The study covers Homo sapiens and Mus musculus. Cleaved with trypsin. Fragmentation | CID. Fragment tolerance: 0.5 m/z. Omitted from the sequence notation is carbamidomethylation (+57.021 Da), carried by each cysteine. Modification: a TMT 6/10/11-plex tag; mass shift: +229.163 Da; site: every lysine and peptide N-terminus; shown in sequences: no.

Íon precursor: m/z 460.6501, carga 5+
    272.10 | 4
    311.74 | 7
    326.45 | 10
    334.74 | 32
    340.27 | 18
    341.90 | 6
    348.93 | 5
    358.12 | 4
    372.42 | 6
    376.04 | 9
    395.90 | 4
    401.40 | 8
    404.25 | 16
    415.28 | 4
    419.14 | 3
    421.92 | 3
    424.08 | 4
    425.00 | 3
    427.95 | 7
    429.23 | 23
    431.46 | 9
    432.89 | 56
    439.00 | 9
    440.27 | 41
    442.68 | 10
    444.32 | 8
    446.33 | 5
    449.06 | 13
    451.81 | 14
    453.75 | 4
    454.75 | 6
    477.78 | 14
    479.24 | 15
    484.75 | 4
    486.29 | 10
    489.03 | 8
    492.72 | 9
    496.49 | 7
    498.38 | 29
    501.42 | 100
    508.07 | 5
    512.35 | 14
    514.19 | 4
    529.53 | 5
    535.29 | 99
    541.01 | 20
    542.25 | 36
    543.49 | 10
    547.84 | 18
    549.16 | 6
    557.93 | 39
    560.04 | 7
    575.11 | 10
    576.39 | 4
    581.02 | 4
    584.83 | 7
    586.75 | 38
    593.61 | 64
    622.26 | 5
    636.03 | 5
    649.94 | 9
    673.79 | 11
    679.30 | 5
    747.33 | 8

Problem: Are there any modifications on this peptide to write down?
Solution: None.

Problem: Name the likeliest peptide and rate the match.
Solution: QALHQFCALHNQPPRPR
ID confidence: almost certain, 99%
Alternative assignments: -

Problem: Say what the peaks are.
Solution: {"y2": 272.10, "y8^3": 334.74, "b4^2": 340.27, "b1": 358.12, "b5^2": 404.25, "b2": 429.23, "y7^2": 432.89, "b6^2": 477.78, "y12^3": 498.38, "y8^2": 501.42, "b3": 542.25, "y9^2 or b7^2": 557.93, "y14^3": 586.75, "y10^2 or b8^2": 593.61, "y5": 622.26, "b9^2": 649.94, "y11^2": 673.79, "b4": 679.30, "y12^2": 747.33}

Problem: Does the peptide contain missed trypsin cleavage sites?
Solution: None present.

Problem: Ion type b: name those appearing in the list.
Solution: b1, b2, b3, b4, b5, b6 and b9.